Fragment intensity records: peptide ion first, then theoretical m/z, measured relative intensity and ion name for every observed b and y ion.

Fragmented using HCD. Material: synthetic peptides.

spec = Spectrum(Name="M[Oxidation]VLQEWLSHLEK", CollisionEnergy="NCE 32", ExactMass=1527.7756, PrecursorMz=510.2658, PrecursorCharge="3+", peak_list=[(147.113,19,"y1"),(247.111,26,"b2"),(263.653,5,"y4++"),(276.155,11,"y2"),(307.169,12,"y5++"),(360.195,21,"b3"),(363.711,11,"y6++"),(389.239,20,"y3"),(456.751,8,"y7++"),(488.254,6,"b4"),(521.272,5,"y8++"),(526.298,24,"y4"),(585.301,8,"y9++"),(613.330,100,"y5"),(617.296,14,"b5"),(641.843,22,"y10++"),(691.377,4,"y11++"),(726.414,55,"y6"),(803.376,3,"b6"),(912.494,26,"y7"),(1041.536,29,"y8"),(1169.595,3,"y9")])

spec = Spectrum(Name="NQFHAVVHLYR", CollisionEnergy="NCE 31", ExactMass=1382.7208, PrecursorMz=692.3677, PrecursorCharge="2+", peak_list=[(175.119,20,"y1"),(243.109,67,"b2"),(338.182,12,"y2"),(390.177,27,"b3"),(451.266,12,"y3"),(497.783,47,"y8++"),(527.236,23,"b4"),(571.317,54,"y9++"),(588.325,31,"y4"),(598.273,24,"b5"),(687.394,37,"y5"),(697.342,17,"b6"),(786.462,61,"y6"),(796.410,11,"b7"),(857.499,100,"y7"),(994.558,99,"y8"),(1046.553,5,"b9"),(1141.626,58,"y9")])

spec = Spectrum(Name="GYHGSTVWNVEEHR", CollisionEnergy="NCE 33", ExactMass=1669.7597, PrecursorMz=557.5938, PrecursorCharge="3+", peak_list=[(156.593,3,"y2++"),(175.119,39,"y1"),(221.092,2,"b2"),(285.635,3,"y4++"),(302.130,2,"b6++"),(312.178,44,"y2"),(335.169,10,"y5++"),(358.151,19,"b3"),(392.191,7,"y6++"),(415.172,9,"b4"),(441.220,39,"y3"),(444.704,5,"b8++"),(485.230,8,"y7++"),(502.204,11,"b5"),(551.259,2,"b10++"),(570.263,100,"y4"),(603.252,20,"b6"),(657.315,14,"y11++"),(669.331,58,"y5"),(702.321,54,"b7"),(725.845,5,"y12++"),(783.374,68,"y6"),(888.400,13,"b8"),(969.454,21,"y7"),(1002.443,18,"b9")])

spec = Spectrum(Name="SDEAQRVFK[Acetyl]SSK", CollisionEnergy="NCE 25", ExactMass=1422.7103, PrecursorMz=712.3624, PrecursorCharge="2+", peak_list=[(147.113,7,"y1"),(203.066,2,"b2"),(234.145,10,"y2"),(321.177,16,"y3"),(332.109,1,"b3"),(403.146,2,"b4"),(491.282,8,"y4"),(546.812,14,"y9++"),(552.278,5,"b9++"),(595.794,2,"b10++"),(611.333,100,"y10++"),(638.351,6,"y5"),(668.846,1,"y11++"),(687.306,5,"b6"),(737.419,4,"y6"),(786.374,7,"b7"),(893.520,1,"y7"),(933.442,13,"b8"),(1021.579,2,"y8"),(1103.548,16,"b9"),(1190.580,10,"b10"),(1277.612,10,"b11")])

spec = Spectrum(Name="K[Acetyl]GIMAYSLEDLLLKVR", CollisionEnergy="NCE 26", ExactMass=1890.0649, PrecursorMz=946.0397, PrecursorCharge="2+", peak_list=[(175.119,14,"y1"),(228.134,14,"b2"),(274.187,13,"y2"),(341.218,86,"b3"),(402.282,14,"y3"),(472.259,16,"b4"),(543.296,13,"b5"),(706.359,14,"b6"),(741.535,15,"y6"),(775.934,32,"y13++"),(832.476,11,"y14++"),(856.561,16,"y7"),(985.604,41,"y8"),(1098.688,36,"y9"),(1185.720,100,"y10"),(1348.783,95,"y11"),(1376.713,10,"b12"),(1419.821,62,"y12"),(1550.861,43,"y13")])

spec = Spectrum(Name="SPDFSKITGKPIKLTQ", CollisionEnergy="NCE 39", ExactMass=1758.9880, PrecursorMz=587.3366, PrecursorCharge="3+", peak_list=[(147.076,100,"y1"),(185.092,93,"b2"),(248.124,79,"y2"),(300.119,94,"b3"),(350.224,39,"y6++"),(361.208,7,"y3"),(447.187,29,"b4"),(489.303,65,"y4"),(493.306,4,"y9++"),(531.285,1,"b10++"),(534.219,11,"b5"),(549.848,2,"y10++"),(602.387,19,"y5"),(613.895,5,"y11++"),(657.411,8,"y12++"),(662.314,11,"b6"),(699.440,82,"y6"),(730.945,5,"y13++"),(775.398,10,"b7"),(788.459,8,"y14++"),(827.535,5,"y7"),(876.446,4,"b8"),(884.556,11,"y8"),(933.468,2,"b9"),(985.604,20,"y9"),(1061.563,1,"b10"),(1098.688,10,"y10"),(1226.783,1,"y11")])

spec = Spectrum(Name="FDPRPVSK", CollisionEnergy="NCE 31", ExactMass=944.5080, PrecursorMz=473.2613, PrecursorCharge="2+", peak_list=[(147.113,9,"y1"),(234.145,5,"y2"),(263.103,6,"b2"),(333.213,6,"y3"),(342.214,100,"y6++"),(430.266,2,"y4"),(683.420,25,"y6")])

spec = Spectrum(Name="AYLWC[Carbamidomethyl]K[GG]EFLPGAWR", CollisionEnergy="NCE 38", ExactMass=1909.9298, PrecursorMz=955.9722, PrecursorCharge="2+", peak_list=[(175.119,23,"y1"),(235.108,49,"b2"),(348.192,17,"b3"),(361.198,10,"y2"),(432.235,5,"y3"),(489.257,8,"y4"),(534.271,6,"b4"),(586.310,100,"y5"),(699.394,20,"y6"),(846.462,36,"y7"),(975.505,42,"y8"),(1217.643,26,"y9"),(1377.673,43,"y10"),(1563.753,12,"y11")])

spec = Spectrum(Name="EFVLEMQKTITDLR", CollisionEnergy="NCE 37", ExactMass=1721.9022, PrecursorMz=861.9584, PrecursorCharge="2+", peak_list=[(175.119,15,"y1"),(277.118,57,"b2"),(288.203,100,"y2"),(376.187,25,"b3"),(403.230,3,"y3"),(489.271,5,"b4"),(504.278,6,"y4"),(553.305,2,"y9++"),(617.362,8,"y5"),(617.827,2,"y10++"),(618.313,4,"b5"),(674.369,4,"y11++"),(718.409,24,"y6"),(723.903,2,"y12++"),(846.504,23,"y7"),(974.563,20,"y8"),(1105.603,30,"y9"),(1234.646,24,"y10"),(1347.730,16,"y11"),(1446.798,3,"y12")])

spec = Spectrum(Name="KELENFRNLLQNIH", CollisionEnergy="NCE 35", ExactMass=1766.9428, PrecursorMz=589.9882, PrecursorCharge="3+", peak_list=[(156.077,100,"y1"),(258.145,3,"b2"),(269.161,9,"y2"),(371.229,2,"b3"),(383.204,6,"y3"),(500.271,1,"b4"),(511.262,3,"y4"),(516.267,2,"b8++"),(572.809,7,"b9++"),(577.825,2,"y9++"),(624.346,3,"y5"),(629.351,9,"b10++"),(634.847,4,"y10++"),(693.380,10,"b11++"),(699.368,7,"y11++"),(750.402,18,"b12++"),(755.910,16,"y12++"),(806.944,3,"b13++"),(820.431,15,"y13++"),(851.473,1,"y7"),(1144.611,1,"b9")])

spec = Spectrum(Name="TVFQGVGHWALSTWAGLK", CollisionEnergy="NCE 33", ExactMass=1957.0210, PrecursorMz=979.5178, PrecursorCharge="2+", peak_list=[(147.113,49,"y1"),(201.123,74,"b2"),(260.197,23,"y2"),(317.218,88,"y3"),(348.192,20,"b3"),(388.255,69,"y4"),(476.250,5,"b4"),(533.272,28,"b5"),(574.335,39,"y5"),(632.340,10,"b6"),(635.341,23,"y11++"),(663.851,11,"y12++"),(675.382,33,"y6"),(689.362,4,"b7"),(713.385,9,"y13++"),(741.896,42,"y14++"),(762.414,67,"y7"),(805.926,4,"y15++"),(826.421,43,"b8"),(875.499,43,"y8"),(879.460,93,"y16++"),(928.994,10,"y17++"),(946.536,100,"y9"),(1012.500,29,"b9"),(1083.537,33,"b10"),(1132.615,92,"y10"),(1196.621,26,"b11"),(1269.674,42,"y11"),(1283.653,11,"b12"),(1326.695,79,"y12"),(1384.701,12,"b13"),(1425.764,14,"y13"),(1482.785,35,"y14"),(1641.817,4,"b15")])

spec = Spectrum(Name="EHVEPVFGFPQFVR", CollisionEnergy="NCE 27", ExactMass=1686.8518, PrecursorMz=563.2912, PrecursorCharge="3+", peak_list=[(175.119,3,"y1"),(267.109,3,"b2"),(274.187,1,"y2"),(296.640,2,"b5++"),(323.687,71,"y5++"),(366.177,5,"b3"),(397.221,7,"y6++"),(419.708,4,"b7++"),(421.256,7,"y3"),(448.219,11,"b8++"),(495.220,14,"b4"),(499.266,3,"y8++"),(521.753,1,"b9++"),(549.314,8,"y4"),(592.273,8,"b5"),(646.367,100,"y5"),(691.341,27,"b6"),(793.436,6,"y6"),(838.409,5,"b7"),(850.457,17,"y7"),(895.431,34,"b8"),(997.525,8,"y8"),(1042.499,9,"b9")])